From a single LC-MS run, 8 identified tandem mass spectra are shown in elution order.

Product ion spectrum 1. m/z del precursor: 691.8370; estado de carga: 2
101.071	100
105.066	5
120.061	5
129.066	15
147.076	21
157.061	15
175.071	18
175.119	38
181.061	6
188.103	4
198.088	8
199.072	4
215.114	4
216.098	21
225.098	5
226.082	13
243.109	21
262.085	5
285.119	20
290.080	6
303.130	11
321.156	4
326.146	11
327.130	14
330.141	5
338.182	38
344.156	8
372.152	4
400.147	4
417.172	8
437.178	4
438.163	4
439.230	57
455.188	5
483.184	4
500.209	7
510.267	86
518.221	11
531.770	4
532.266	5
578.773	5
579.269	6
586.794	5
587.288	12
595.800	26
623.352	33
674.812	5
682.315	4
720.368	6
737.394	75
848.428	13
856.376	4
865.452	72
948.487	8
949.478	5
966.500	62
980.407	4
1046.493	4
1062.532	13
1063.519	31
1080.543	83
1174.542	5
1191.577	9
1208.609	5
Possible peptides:
1) SSQNTQNLATYR (99%)
Chemical formula: C56H91N19O22
Identified fragments: 101.07 immonium Q, 147.08 a2+, 157.06 b2-H2O+, 175.07 b2+, 175.12 y1+, 188.10 internal SQ-CO, 198.09 internal SQ-H2O, 215.11 internal QN-CO, 216.10 internal SQ, 243.11 internal QN, 285.12 b3-H2O+, 303.13 b3+, 321.16 y2-NH3+, 326.15 internal QNT-H2O, 330.14 internal SQN, 338.18 y2+, 344.16 internal QNT, 400.15 b4-NH3+, 417.17 b4+, 439.23 y3+, 500.21 b5-H2O+, 510.27 y4+, 518.22 b5+, 531.77 y9-H2O++, 532.27 y9-NH3++, 595.80 y10-H2O++, 623.35 y5+, 720.37 y6-NH3+, 737.39 y6+, 848.43 y7-NH3+, 856.38 b8-NH3+, 865.45 y7+, 948.49 y8-H2O+, 949.48 y8-NH3+, 966.50 y8+, 1062.53 y9-H2O+, 1063.52 y9-NH3+, 1080.54 y9+, 1191.58 y10-NH3+, 1208.61 y10+

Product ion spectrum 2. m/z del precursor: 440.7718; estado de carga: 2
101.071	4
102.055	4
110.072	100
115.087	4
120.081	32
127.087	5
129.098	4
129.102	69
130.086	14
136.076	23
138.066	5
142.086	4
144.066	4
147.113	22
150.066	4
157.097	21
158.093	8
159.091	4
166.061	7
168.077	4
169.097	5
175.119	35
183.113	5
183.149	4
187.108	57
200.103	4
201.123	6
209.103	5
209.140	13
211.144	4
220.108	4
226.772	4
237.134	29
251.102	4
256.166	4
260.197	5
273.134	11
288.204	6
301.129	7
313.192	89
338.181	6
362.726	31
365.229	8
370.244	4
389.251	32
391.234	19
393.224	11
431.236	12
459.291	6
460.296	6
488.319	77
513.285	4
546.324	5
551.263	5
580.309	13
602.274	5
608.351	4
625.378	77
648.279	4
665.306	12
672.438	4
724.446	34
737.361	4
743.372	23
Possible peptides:
1) GVVHVTIR (99%)
Chemical formula: C39H69N13O10
Identified fragments: 110.07 immonium H, 129.10 a2+, 157.10 b2+, 158.09 y1-NH3+, 175.12 y1+, 183.11 internal VT-H2O, 201.12 internal VT, 209.14 internal VH-CO, 237.13 internal VH, 256.17 b3+, 288.20 y2+, 313.19 y5++, 338.18 internal HVT, 362.73 y6++, 365.23 a4+, 389.25 y3+, 393.22 b4+, 488.32 y4+, 608.35 y5-NH3+, 625.38 y5+, 724.45 y6+

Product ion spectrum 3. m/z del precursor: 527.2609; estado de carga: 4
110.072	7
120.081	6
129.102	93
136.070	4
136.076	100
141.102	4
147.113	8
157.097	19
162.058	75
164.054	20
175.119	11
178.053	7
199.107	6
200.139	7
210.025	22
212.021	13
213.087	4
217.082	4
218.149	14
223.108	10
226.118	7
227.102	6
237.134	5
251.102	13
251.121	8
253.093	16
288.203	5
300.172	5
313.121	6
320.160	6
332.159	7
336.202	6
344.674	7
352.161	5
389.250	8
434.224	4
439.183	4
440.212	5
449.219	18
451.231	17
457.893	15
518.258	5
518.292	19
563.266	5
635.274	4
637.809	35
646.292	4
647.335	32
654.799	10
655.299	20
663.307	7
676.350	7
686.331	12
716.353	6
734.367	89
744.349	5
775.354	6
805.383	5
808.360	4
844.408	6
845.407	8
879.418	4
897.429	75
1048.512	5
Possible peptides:
1) VVHDPDAPPEDKELESEAK picked at isotope +1 (90%)
Chemical formula: C90H141N23O35
Identified fragments: 110.07 immonium H, 129.10 y1-H2O+, 147.11 y1+, 200.14 y2-H2O+, 218.15 y2+, 226.12 b4++, 332.16 b6++, 336.20 b3+, 434.22 y4+, 451.23 b4+, 457.89 y12+++, 563.27 y5+, 637.81 y11++, 663.31 b6+, 676.35 y6+, 686.33 y12++, 1048.51 y9+

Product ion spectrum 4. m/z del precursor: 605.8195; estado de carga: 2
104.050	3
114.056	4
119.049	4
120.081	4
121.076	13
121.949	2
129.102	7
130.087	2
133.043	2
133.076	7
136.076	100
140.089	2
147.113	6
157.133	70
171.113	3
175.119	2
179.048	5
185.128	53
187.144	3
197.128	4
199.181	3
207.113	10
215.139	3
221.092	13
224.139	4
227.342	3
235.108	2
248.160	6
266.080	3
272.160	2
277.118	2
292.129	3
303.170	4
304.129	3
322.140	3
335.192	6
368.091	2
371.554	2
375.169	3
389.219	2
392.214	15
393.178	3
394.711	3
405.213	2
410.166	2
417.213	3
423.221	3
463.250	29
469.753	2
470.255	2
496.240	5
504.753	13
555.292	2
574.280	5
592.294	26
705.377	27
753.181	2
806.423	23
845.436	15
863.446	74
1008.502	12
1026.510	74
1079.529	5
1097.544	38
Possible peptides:
1) IAYGTLEAGSTK (99%)
Chemical formula: C53H87N13O19
Identified fragments: 129.10 y1-H2O+, 130.09 y1-NH3+, 136.08 immonium Y, 147.11 y1+, 157.13 a2+, 185.13 b2+, 187.14 internal TL-CO, 197.13 internal TL-H2O, 207.11 internal AY-CO, 215.14 internal TL, 221.09 internal YG, 235.11 internal AY, 248.16 y2+, 272.16 internal GTL, 292.13 internal AYG, 304.13 internal YGT-H2O, 322.14 internal YGT, 335.19 y3+, 392.21 y4+, 393.18 internal AYGT, 394.71 y8-H2O++, 405.21 b4+, 423.22 y9-H2O++, 463.25 y5+, 504.75 y10-H2O++, 574.28 y6-H2O+, 592.29 y6+, 705.38 y7+, 806.42 y8+, 845.44 y9-H2O+, 863.45 y9+, 1008.50 y10-H2O+, 1026.51 y10+, 1079.53 y11-H2O+, 1097.54 y11+

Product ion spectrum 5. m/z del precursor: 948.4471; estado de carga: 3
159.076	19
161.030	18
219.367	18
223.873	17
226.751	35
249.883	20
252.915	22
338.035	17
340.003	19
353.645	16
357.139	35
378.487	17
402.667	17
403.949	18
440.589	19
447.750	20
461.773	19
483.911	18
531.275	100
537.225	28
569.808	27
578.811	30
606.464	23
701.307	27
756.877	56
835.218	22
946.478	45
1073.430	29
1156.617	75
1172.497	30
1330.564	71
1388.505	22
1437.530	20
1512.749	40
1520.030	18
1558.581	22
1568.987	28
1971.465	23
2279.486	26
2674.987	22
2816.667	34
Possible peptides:
1) KAEGEGEEEGGVGTPDGSPLTTNVPEASK picked at isotope +1 (90%)
Chemical formula: C117H188N32O50
Identified fragments: 159.08 internal GT, 357.14 internal PDGS, 531.28 y5+, 537.23 b11++, 569.81 y11-H2O++, 578.81 y11++, 701.31 b7+, 756.88 y15++, 946.48 y9+, 1073.43 b11+, 1156.62 y11+, 1172.50 b12+, 1330.56 b14+, 1512.75 y15+

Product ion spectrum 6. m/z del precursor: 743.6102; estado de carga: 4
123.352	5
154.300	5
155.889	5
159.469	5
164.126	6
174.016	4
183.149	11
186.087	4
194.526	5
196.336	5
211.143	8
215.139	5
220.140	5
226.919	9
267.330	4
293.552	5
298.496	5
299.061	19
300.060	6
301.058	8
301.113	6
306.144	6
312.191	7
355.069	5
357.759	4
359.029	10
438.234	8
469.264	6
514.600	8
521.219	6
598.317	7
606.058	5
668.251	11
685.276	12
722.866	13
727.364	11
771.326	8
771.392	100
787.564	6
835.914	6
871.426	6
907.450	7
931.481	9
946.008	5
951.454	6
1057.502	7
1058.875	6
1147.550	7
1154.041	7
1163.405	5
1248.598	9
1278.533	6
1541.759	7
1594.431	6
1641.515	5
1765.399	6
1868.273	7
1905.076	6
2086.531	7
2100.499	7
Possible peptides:
1) ANDDSTVPLTGSAAEPPVTSEGTAVGHHPR picked at isotope +1 (90%)
Chemical formula: C124H196N38O47
Identified fragments: 186.09 b2+, 301.11 b3+, 312.19 internal PLT, 514.60 y15+++, 685.28 b7-H2O+, 722.87 y14++, 771.39 y15++, 835.91 y16++, 871.43 y17++, 931.48 y9+, 1147.55 y11+, 1248.60 y12+, 1541.76 y15+

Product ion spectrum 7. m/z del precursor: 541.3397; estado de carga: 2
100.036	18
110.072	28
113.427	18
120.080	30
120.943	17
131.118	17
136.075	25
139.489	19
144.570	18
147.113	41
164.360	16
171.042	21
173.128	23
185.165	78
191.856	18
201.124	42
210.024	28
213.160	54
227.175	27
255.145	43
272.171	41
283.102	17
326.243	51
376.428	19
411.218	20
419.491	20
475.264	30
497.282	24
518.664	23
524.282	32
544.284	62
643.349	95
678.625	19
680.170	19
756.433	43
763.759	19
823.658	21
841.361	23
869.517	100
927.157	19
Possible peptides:
1) VILLVGTNPR (99%)
Chemical formula: C49H88N14O13
Identified fragments: 185.17 a2+, 213.16 b2+, 227.18 internal IL, 255.15 y2-NH3+, 272.17 y2+, 326.24 b3+, 544.28 y5+, 643.35 y6+, 756.43 y7+, 869.52 y8+

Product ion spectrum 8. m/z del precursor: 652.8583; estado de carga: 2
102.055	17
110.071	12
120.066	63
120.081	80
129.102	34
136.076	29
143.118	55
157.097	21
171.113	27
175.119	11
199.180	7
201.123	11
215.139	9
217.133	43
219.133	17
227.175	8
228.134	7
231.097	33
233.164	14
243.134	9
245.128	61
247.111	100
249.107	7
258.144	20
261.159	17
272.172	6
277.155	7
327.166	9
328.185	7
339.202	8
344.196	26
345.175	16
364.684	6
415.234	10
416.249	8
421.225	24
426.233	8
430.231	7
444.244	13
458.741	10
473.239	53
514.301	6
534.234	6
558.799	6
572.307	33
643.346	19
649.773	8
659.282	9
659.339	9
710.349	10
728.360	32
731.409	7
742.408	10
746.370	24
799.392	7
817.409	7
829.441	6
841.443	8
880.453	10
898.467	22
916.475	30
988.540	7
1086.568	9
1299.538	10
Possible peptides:
1) AVPFVEVSSLGVT (99%)
Chemical formula: C60H97N13O19
Identified fragments: 102.06 y1-H2O+, 120.07 y1+, 120.08 immonium F, 143.12 a2+, 171.11 b2+, 201.12 y2-H2O+, 219.13 y2+, 258.14 y3-H2O+, 328.19 internal VEV, 344.20 internal VPF, 345.18 internal SSLG, 415.23 b4+, 473.24 internal PFVE, 514.30 b5+, 572.31 internal PFVEV, 643.35 b6+, 659.34 internal PFVEVS, 742.41 b7+, 829.44 b8+, 898.47 b9-H2O+, 916.48 b9+, 1086.57 b11+

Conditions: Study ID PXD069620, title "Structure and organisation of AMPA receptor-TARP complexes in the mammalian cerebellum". The sample was sourced from Sus scrofa domesticus. Sample details: material: cerebellar synaptosome AMPA receptor complexes; treatment: GluA4 nanobody (Nb74) pull-down. Proteins were subjected to digestion with trypsin. Spectra from Q Exactive Plus, fragmentation method HCD.